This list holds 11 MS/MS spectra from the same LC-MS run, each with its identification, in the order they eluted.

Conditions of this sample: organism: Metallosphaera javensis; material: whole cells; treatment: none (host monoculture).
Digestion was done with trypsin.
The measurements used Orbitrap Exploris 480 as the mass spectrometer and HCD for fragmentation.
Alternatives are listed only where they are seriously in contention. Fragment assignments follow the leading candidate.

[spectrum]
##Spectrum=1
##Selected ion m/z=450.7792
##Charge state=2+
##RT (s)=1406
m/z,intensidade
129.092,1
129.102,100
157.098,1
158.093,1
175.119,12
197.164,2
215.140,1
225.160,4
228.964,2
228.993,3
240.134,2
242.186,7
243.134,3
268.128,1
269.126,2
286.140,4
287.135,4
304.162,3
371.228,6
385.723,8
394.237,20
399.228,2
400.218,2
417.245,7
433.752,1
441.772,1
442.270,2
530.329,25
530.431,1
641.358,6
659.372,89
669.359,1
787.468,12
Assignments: y1 +R 175.119, y2 +E 304.162, y3 +I 417.245, y4 +I 530.329, y5 +E 659.372, y6 +K 787.468, y6^2 394.237, b2 +LK 242.186, b3 +E 371.228, y1-NH3 158.093, y2-NH3 287.135, y3-NH3 400.218, y5-H2O 641.358, y6-NH3^2 385.723, b2-NH3 225.160, p-H2O^2 441.772, p-NH3^2 442.270, int. EI-CO 215.140, int. EI 243.134
Candidate sequences:
  LKEIIER (0.99)
Formula: C40H73N11O12
Intensity explained: 63%

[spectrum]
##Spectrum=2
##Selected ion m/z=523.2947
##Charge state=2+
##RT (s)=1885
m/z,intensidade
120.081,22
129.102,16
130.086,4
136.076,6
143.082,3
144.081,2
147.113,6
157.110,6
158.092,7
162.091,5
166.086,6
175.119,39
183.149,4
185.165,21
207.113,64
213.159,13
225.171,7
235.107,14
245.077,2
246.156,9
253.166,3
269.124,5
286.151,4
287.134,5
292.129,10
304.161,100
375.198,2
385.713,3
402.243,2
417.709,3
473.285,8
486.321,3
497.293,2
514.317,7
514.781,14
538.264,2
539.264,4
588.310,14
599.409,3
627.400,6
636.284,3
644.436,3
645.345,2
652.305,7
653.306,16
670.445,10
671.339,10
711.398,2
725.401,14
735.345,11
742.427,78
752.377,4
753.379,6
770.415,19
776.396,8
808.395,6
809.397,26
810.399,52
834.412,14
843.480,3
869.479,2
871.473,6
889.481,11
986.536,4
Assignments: y1 +R 175.119, y2 +E 304.161, y6 776.396, y7 +I 889.481, b4 514.317, b5 +L 627.400, b6 +D 742.427, b7 +E 871.473, y1-H2O 157.110, y1-NH3 158.092, y2-H2O 286.151, y2-NH3 287.134, b2-NH3 253.166, b4-NH3 497.293, b6-NH3 725.401, a4 486.321, a5 599.409, a7 843.480, p-NH3^2 514.781
Candidate sequences:
  RIMILDER (0.99)
Formula: C44H80N14O13S
Intensity explained: 41%
Probable co-eluting peptide: LVVM[Oxidation]DAINR [z=2] - b2 213.159, y3 402.243, y4 473.285, y5 588.310, y6 735.345, y7 834.412

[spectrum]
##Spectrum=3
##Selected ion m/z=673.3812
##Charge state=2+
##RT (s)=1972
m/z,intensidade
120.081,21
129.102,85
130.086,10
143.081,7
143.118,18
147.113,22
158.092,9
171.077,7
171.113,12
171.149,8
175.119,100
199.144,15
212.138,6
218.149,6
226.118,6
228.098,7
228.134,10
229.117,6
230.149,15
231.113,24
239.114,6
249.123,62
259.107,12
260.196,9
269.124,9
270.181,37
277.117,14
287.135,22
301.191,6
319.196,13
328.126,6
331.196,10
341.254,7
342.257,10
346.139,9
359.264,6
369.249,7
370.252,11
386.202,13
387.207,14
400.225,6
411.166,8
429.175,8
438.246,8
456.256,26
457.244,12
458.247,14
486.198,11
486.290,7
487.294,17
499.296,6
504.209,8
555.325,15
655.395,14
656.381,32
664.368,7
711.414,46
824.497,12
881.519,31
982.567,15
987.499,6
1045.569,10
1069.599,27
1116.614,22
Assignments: y1 +K 147.113, y2 +L 260.196, y3 +V 359.264, y9 1045.569, y10 +A 1116.614, b2 +TK 230.149, b3 +A 301.191, b9 987.499, y1-H2O 129.102, y1-NH3 130.086, y3-H2O 341.254, b2-H2O 212.138, p-H2O^2 664.368
Candidate sequences:
  TKATEEDLVVLK (0.90)
Formula: C59H104N14O21
Intensity explained: 20%
Probable co-eluting peptide: EFSTGLGVVHTAK [z=2] - y2 218.149, b2 277.117, y3 319.196, y4 456.256, y5 555.325, y7 711.414, y8 824.497, y9 881.519, y10 982.567, y11 1069.599

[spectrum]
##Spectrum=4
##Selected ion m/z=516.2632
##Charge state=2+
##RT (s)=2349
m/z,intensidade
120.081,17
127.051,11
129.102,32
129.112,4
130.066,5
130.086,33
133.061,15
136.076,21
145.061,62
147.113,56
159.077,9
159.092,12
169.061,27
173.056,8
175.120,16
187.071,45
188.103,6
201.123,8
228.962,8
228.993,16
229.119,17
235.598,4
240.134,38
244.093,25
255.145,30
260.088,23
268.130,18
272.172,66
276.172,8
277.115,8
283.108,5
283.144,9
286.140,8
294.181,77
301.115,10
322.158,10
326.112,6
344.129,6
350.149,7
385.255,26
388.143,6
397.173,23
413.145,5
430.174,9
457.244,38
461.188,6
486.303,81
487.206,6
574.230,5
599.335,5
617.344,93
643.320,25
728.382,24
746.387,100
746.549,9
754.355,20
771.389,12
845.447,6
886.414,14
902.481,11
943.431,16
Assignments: y1 +R 175.120, y2 +P 272.172, y3 +L 385.255, y4 +T 486.303, y5 +M 617.344, y6 +E 746.387, y7 +V 845.447, y8 +G 902.481, b2 +EG 187.071, b3 +V 286.140, y2-NH3 255.145, y5-H2O 599.335, y6-H2O 728.382, b2-H2O 169.061, b3-H2O 268.130, b4-H2O 397.173, a2 159.077, int. VE-CO 201.123, int. VE 229.119, imm R 129.112
Candidate sequences:
  EGVEMTLPR (0.99)
Formula: C43H74N12O15S
Intensity explained: 47%

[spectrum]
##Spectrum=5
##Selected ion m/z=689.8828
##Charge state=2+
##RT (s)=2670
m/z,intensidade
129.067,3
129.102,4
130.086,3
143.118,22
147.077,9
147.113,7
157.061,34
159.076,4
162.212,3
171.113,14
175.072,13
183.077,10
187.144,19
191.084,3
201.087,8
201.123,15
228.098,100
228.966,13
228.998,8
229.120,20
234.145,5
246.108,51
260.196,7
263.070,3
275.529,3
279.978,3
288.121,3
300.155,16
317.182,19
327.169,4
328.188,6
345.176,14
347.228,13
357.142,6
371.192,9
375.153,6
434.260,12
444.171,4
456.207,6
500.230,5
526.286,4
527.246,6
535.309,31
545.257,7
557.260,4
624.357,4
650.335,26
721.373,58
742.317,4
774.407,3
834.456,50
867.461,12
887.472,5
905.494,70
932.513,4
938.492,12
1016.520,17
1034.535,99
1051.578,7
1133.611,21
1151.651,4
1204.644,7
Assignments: y5 624.357, y7 +GW 867.461, y8 +A 938.492, y9 +L 1051.578, y9^2 526.286, b2 +EV 229.120, b3 +V 328.188, b11 1204.644, y9-NH3 1034.535, y10-NH3 1133.611, a2 201.123
Candidate sequences:
  EVVLAGWVHNVR (0.90)
Formula: C63H99N19O16
Intensity explained: 21%

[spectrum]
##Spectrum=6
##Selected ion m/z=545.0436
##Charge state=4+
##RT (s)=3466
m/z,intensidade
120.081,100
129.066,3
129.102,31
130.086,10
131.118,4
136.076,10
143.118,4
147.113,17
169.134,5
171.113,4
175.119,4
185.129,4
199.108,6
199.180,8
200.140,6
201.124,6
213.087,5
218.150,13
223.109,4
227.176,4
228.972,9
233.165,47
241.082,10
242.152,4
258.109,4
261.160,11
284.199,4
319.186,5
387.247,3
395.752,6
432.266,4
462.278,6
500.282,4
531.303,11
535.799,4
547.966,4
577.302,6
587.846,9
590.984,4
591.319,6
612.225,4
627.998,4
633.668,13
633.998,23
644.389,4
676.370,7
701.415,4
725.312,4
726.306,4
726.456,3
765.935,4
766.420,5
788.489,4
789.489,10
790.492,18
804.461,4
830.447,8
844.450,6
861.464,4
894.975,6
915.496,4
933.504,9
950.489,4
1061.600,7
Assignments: y1 +K 147.113, y2 +A 218.150, y4 +MI 462.278, y5 +D 577.302, y6 +V 676.370, y7 +K 804.461, y8 +E 933.504, y9 +K 1061.600, y9^2 531.303, y10^2 +I 587.846, y11^2 +I 644.389, y12^2 +N 701.415, y13^2 +E 765.935, y14^2 +E 830.447, y15^2 +E 894.975, b2 +FL 261.160, y1-H2O 129.102, y1-NH3 130.086, y2-H2O 200.140, y2-NH3 201.124, y8-H2O 915.496, y16-NH3^2 950.489, a2 233.165, int. IA 185.129, int. II-CO 199.180, int. II 227.176, int. LQ 242.152, int. QE 258.109, imm F 120.081
Candidate sequences:
  FLQEEENIIKEKVDMIAK (0.99)
Formula: C97H161N23O31S
Intensity explained: 62%

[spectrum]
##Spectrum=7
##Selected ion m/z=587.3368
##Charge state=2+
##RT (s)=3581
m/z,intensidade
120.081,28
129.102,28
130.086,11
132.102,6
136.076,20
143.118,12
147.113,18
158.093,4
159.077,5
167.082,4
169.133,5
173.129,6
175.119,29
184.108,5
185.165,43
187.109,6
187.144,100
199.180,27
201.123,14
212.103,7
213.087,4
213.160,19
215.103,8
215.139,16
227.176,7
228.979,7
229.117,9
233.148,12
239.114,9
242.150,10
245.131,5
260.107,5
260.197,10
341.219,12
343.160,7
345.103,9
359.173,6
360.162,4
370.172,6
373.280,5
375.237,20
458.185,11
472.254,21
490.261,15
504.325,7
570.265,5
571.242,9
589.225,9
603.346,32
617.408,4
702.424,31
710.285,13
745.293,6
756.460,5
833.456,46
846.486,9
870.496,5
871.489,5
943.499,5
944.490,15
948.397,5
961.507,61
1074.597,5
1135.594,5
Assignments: y1 +R 175.119, y3 +SL 375.237, y4 +D 490.261, y5 +L 603.346, y7 +MV 833.456, y8 +Q 961.507, y9 +I 1074.597, b2 +VI 213.160, b3 +Q 341.219, b4 +M 472.254, y1-NH3 158.093, y8-H2O 943.499, y8-NH3 944.490, a2 185.165, int. QMV 359.173
Candidate sequences:
  VIQMVLDSLR (0.99)
Formula: C51H92N14O15S
Intensity explained: 37%

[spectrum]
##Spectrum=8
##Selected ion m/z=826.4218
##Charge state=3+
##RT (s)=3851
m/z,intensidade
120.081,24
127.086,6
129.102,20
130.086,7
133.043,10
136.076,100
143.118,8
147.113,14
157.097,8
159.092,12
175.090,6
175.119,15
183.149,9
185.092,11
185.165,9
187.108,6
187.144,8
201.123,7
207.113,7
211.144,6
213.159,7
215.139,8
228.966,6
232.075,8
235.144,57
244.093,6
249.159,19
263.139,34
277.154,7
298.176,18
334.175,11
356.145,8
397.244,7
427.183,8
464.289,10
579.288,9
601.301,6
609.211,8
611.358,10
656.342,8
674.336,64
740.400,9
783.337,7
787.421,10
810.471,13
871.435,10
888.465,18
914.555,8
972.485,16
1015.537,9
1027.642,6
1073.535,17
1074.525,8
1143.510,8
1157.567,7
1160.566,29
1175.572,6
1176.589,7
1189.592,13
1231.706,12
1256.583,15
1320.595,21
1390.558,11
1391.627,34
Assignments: y1 +K 147.113, y6 674.336, y7 +I 787.421, y8 +T 888.465, y11 +SDV 1189.592, b2 +YI 277.154, b5 +ELH 656.342, b9 1074.525, b10 +T 1175.572, y1-H2O 129.102, y1-NH3 130.086, y8-NH3 871.435, b10-H2O 1157.567, b10-H2O^2 579.288, a2 249.159, int. PEE 356.145, int. PEEA 427.183, imm Y 136.076
Candidate sequences:
  YIELHGLTM[Oxidation]TLSDVTIPEEATK (0.90)
Formula: C109H177N25O38S
Intensity explained: 37%
Probable co-eluting peptide: VYAC[Carbamidomethyl]STTMEFFGLK [z=2] - b2 263.139, b3 334.175, y4 464.289, y5 611.358, y6 740.400, b7 783.337, y8 972.485, y9 1073.535, y10 1160.566, y11 1320.595, y12 1391.627

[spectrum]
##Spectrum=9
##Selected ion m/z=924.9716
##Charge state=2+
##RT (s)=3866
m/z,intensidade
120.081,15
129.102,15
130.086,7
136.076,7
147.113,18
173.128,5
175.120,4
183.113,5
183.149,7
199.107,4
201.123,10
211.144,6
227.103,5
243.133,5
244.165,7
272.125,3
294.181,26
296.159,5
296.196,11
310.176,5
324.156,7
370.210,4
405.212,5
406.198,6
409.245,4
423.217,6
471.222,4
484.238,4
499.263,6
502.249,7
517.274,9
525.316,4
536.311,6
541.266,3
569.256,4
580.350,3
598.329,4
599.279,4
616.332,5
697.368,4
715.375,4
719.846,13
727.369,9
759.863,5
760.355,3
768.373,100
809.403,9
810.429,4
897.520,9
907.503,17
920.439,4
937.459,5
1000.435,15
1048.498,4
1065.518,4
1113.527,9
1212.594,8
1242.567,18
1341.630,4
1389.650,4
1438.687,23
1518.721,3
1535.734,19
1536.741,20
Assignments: y1 +K 147.113, y2 +F 294.181, y4 +IE 536.311, y7 +GSE 809.403, y8 +Q 937.459, y9 +Q 1065.518, y10 +F 1212.594, y11 +E 1341.630, y12 +P 1438.687, y12^2 719.846, y13 +P 1535.734, y13^2 768.373, b2 +IS 201.123, y1-H2O 129.102, y1-NH3 130.086, y3-H2O 405.212, y3-NH3 406.198, y8-NH3 920.439, y9-NH3 1048.498, y13-NH3 1518.721, y13-NH3^2 759.863, b2-H2O 183.113, b3-H2O 296.196, a2 173.128, int. LP-CO 183.149, int. PE-CO 199.107, int. LP 211.144, int. PE 227.103, int. EI 243.133, int. PPE 324.156, int. PPEF 471.222, int. PPEFQ 599.279, imm F 120.081, y13 isotope 1536.741
Candidate sequences:
  ISLPPEFQQGSEIEFK (0.99)
Formula: C85H129N19O27
Intensity explained: 67%

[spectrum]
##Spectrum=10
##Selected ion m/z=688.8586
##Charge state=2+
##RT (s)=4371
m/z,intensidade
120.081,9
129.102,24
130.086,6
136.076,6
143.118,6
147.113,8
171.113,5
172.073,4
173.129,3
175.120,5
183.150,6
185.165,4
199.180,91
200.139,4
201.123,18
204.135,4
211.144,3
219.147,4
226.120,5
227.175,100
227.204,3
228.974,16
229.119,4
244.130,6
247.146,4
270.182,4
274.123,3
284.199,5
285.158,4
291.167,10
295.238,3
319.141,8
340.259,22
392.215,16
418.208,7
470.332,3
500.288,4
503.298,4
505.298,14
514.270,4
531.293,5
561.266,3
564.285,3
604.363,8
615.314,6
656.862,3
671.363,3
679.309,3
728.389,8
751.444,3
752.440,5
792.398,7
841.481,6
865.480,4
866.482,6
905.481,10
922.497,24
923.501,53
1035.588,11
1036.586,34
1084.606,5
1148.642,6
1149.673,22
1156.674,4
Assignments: y1 +R 175.120, y4 +M[Oxidation]LE 564.285, y5 +D 679.309, y6 +L 792.398, y7 +L 905.481, b2 +DI 229.119, y4-CH4SO 500.288, y5-CH4SO 615.314, y7-CH4SO 841.481, y9-CH4SO 1084.606, a2 201.123, p-CH4SO^2 656.862
Candidate sequences:
  DIDKLLDM[Oxidation]LER (0.90)
Formula: C58H101N15O21S
Intensity explained: 11%
Probable co-eluting peptide: LLLIGNFVLTSGK [z=2] - y1 147.113, y2 204.135, b2 227.175, y3 291.167, b3 340.259, y4 392.215, y5 505.298, y7 751.444, y8 865.480, y10 1035.588

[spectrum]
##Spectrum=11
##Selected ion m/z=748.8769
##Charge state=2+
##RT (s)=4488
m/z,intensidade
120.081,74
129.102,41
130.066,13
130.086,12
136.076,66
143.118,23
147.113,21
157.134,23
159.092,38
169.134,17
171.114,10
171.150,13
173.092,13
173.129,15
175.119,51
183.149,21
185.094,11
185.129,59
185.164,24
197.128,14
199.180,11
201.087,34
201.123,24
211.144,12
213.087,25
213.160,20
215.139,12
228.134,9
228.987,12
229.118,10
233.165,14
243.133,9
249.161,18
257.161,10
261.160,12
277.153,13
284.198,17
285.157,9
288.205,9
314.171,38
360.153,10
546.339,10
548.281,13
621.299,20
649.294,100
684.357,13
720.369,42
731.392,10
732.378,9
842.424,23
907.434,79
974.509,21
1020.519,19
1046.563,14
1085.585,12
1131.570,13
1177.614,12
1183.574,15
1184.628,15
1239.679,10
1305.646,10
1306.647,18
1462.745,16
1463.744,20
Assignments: y1 +R 175.119, y2 +L 288.205, y4 +ME 548.281, y7 +PFD 907.434, y8 +L 1020.519, y9 +Y 1183.574, b2 +AE 201.087, b3 +L 314.171, a2 173.092, int. PFD 360.153, imm F 120.081, imm Y 136.076
Candidate sequences:
  AELYLPFDMELR (0.99)
Formula: C69H105N15O20S
Intensity explained: 30%